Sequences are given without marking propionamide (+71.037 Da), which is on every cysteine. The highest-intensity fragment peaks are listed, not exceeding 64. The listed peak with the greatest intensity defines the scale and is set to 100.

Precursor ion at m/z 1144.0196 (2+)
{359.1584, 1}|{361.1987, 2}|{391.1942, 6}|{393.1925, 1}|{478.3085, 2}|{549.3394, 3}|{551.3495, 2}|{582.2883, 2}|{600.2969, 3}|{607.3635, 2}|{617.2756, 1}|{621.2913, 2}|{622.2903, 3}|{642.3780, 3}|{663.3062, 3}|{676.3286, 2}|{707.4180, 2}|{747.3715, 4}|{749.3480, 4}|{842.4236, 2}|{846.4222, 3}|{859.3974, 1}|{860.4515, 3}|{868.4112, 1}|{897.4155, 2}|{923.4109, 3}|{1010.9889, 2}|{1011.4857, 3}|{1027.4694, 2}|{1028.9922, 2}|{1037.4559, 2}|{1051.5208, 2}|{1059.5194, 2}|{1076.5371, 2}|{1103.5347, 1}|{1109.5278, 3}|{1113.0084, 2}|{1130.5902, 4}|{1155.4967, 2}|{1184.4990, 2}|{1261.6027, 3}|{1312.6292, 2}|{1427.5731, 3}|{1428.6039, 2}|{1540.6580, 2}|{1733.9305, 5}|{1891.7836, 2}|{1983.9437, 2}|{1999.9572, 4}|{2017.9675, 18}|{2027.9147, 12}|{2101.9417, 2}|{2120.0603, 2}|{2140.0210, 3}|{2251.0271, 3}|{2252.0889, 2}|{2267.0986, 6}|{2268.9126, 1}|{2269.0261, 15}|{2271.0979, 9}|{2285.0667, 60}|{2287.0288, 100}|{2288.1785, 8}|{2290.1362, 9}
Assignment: TSAPSGVFLENM[Oxidation]GGPYCQWR
Reliability: high
Modifications: oxidation on M12 | Formula: C100H147N27O31S2 | Monoisotopic mass: 2286.0198 Da | Bonds covered: 9 of 19 | Protein: Contactin-associated protein 1 (CNTNAP1, P78357) | Position in protein: 815-834 | Species: Homo sapiens | Measured neutral mass: 2286.025 Da | Residues whose order the peaks leave open: T1-A3, P4-V7, E10-N11, P15-Y16, C17-Q18, W19-R20
Assigned peaks:
- y2, 361.20
- b7-H2O, 582.29
- b7, 600.30
- y4, 663.31
- b8, 747.37
- b9, 860.45
- y6, 923.41
- y8, 1037.46
- b11, 1103.53
- y9, 1184.50
- y11, 1427.57
- y12, 1540.66
- y17, 2027.91
- p, 2287.03

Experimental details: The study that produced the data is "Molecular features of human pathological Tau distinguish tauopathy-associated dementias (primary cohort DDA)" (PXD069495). Taxonomy: Homo sapiens. The sample: material: cerebral cortex; clinical group: chronic traumatic encephalopathy; extract: sarkosyl-insoluble fraction. The protease used was trypsin. Mass spectrometer used: timsTOF Pro.